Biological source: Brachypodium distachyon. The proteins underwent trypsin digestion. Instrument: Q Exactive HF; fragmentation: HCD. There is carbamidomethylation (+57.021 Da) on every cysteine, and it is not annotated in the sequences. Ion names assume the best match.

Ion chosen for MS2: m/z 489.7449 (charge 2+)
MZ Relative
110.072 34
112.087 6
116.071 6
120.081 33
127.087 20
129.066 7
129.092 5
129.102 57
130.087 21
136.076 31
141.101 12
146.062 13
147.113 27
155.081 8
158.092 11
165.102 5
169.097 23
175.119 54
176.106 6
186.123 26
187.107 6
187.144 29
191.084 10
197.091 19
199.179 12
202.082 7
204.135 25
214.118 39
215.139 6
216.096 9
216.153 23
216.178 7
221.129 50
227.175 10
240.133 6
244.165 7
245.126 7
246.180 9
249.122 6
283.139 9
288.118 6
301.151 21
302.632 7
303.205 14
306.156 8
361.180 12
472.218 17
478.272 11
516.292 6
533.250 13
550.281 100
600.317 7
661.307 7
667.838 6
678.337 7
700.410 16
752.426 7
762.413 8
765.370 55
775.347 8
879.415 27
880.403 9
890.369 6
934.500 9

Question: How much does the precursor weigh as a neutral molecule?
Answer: That works out to 977.475 Da: (m/z − 1.00728) × 2.

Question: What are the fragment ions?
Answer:
* 175.119 = y1+
* 306.156 = y2+
* 550.281 = y4+
* 678.337 = y5+
* 765.370 = y6+
* 879.415 = y7+
* 214.118 = b2+
* 301.151 = b3+
* 158.092 = y1-NH3+
* 533.250 = y4-NH3+
* 661.307 = y5-NH3+
* 197.091 = b2-NH3+
* 283.139 = b3-H2O+
* 186.123 = a2+
* 112.087 = immonium R-NH3
* 120.081 = immonium F

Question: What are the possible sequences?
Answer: VNSQPFMR [99%]